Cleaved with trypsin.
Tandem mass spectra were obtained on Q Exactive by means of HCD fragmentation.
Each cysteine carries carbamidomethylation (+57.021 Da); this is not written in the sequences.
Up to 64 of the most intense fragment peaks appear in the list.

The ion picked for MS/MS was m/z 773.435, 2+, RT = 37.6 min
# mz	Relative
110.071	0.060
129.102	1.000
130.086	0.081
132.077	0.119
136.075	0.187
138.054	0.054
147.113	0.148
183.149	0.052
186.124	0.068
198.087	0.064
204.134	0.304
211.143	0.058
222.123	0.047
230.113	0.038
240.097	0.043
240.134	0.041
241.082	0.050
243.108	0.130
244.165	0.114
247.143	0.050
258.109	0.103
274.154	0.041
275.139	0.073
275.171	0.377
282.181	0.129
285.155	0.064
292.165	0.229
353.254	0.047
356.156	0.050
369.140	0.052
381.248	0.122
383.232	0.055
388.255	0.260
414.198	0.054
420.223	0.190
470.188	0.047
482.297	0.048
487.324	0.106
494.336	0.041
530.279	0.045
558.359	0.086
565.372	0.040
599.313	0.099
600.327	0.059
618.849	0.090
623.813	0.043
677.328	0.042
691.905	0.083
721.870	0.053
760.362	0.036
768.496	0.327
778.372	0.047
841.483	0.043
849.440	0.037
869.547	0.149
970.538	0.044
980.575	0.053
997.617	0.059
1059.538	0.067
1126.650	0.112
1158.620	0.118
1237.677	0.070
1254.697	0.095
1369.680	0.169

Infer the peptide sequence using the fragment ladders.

The precursor has m/z 773.435 and charge 2+, which gives a neutral mass of 1544.855 Da.

With water plus a proton (19.018) as the starting point, the y ladder from the C-terminus reads:
y1 147.113: +128.095 = K
y2 204.134: +57.021 = G
y3 275.171: +71.037 = A
y4 388.255: +113.084 = L/I
y5 487.324: +99.069 = V
y6 558.359: +71.035 = A
y8 768.496: +210.137 = perhaps L/I + P (order unknown)
y9 869.547: +101.051 = T
y10 997.617: +128.070 = Q
y11 1126.650: +129.033 = E
y12 1254.697: +128.047 = Q
Gap between the last y ion and the whole peptide (MH+): 291.17 = perhaps K + Y (order unknown)

The b series goes from the N-terminus, and its starting value is a proton (1.007):
b2 292.165: +291.158 = perhaps K + Y (order unknown)
b3 420.223: +128.058 = Q
b5 677.328: +257.105 = perhaps A + W, or E + Q (order unknown)
b6 778.372: +101.044 = T
b? 1059.538: +281.166 = an open gap
b? 1158.620: +99.082 = V

Together the steps give [291.158 Da]QEQT[210.137 Da]AVLAGK, with each open stretch written as its mass. Read L as L or I.

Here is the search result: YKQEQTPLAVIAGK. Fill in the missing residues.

291.158: YK, 291.158 by calculation
210.137: PL, 210.137 by calculation
Total: 1544.856 Da calculated, 1544.855 Da from the precursor.

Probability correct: 99%
Peak annotations:
129.10	y1-H2O
130.09	y1-NH3
136.08	imm. Y
147.11	y1
183.15	int. PL-CO
186.12	y2-H2O
204.13	y2
211.14	int. PL
230.11	int. QT
240.10	int. QE-H2O
258.11	int. QE
274.15	b2-H2O
275.14	b2-NH3
275.17	y3
282.18	int. PLA
292.17	b2
381.25	int. PLAV
388.26	y4
420.22	b3
487.32	y5
494.34	int. PLAVI
530.28	b9^2
558.36	y6
565.37	int. PLAVIA
618.85	y12-H2O^2
677.33	b5
691.91	y13^2
760.36	b6-H2O
768.50	y8
778.37	b6
869.55	y9
980.58	y10-NH3
997.62	y10
1059.54	b9
1126.65	y11
1158.62	b10
1237.68	y12-NH3
1254.70	y12